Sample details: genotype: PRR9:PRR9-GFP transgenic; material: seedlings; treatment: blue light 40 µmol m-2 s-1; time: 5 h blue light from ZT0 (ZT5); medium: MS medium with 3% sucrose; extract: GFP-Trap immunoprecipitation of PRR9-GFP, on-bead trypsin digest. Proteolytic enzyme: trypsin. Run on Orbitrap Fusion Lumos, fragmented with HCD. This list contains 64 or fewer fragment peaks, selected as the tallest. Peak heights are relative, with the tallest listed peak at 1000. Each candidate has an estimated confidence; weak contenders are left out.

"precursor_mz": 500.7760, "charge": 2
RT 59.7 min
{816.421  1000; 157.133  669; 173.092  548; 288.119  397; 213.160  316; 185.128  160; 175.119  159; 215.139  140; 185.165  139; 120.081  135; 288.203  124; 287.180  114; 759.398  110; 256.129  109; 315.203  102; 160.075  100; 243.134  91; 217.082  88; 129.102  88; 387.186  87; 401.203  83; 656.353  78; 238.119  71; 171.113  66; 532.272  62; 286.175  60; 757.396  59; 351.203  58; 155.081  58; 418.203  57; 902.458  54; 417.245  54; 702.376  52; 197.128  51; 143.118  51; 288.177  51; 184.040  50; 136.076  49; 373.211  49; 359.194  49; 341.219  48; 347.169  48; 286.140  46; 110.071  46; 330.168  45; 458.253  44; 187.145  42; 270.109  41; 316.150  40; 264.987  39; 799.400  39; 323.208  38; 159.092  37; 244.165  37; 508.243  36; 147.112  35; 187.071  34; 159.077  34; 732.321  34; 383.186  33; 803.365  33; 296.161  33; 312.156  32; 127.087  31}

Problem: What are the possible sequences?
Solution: AIGGGLDELR
Assignment confidence: 0.99

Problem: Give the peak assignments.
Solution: [(157.13, "a2"), (175.12, "y1"), (185.13, "b2"), (286.14, "int. GLD"), (288.20, "y2"), (417.25, "y3"), (532.27, "y4"), (702.38, "y6"), (759.40, "y7"), (799.40, "y8-17"), (816.42, "y8")]

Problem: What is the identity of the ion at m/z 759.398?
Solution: Ion y7 is the peak at m/z 759.398: the last 7 residues (GGLDELR), charge 1+.